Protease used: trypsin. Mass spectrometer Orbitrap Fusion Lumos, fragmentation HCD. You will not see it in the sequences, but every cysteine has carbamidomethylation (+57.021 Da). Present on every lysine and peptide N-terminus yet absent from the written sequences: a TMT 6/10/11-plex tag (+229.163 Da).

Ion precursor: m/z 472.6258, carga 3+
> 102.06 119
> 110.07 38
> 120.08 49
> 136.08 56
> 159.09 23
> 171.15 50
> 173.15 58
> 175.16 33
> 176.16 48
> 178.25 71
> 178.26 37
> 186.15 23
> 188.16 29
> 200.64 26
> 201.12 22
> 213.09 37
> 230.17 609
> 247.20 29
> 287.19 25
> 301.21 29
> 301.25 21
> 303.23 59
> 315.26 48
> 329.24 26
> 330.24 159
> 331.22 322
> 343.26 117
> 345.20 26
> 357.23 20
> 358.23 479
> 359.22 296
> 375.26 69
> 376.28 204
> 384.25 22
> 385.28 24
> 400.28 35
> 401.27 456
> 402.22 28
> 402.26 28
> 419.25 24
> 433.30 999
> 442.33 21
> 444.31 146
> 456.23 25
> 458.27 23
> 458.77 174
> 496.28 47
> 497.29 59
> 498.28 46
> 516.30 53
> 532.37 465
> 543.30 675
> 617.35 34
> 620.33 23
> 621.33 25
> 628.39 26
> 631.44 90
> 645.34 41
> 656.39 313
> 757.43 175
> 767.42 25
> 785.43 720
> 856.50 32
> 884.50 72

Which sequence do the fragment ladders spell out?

The precursor, m/z 472.6258 with charge state 3+, has neutral mass 1414.856 Da.

y series, reading in from the C-terminus, initial value water plus a proton (19.018):
y1 376.28: +357.26 = K(+229.16)
y2 433.30: +57.02 = G
y3 532.37: +99.07 = V
y4 631.44: +99.07 = V
MH+ exceeds the last y ion by 784.42, corresponding to a gap that this step does not resolve

b series, N-terminal residue first, counted from a proton (1.007):
b1 331.22: +330.21 = T with the terminal +229.16
b3 543.30: +212.08 = a gap that fits D + P (order open)
b4 656.39: +113.09 = L/I
b5 785.43: +129.04 = E
b6 884.50: +99.07 = V
From the end of the b ladder to the whole peptide (MH+, less water): 513.35 = a gap that fits K(+229.16) + R (order open)

Partial sequence: T(212.08 Da)LEVVGK. I and L are not distinguished.

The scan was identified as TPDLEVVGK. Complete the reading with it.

212.08 = PD (calculated 212.080)
The peptide's calculated mass is 1414.844 Da.

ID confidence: confident, 99%
Assignments: {"y2": 433.30, "b5": 785.43, "b3": 543.30, "intact tag": 230.17, "y3": 532.37, "b1": 331.22, "b4": 656.39, "y1": 376.28, "a5": 757.43, "imm E": 102.06, "y4": 631.44, "b6": 884.50, "a1": 303.23, "internal PD": 213.09, "a2": 400.28, "a6": 856.50, "a4": 628.39, "b5-H2O": 767.42}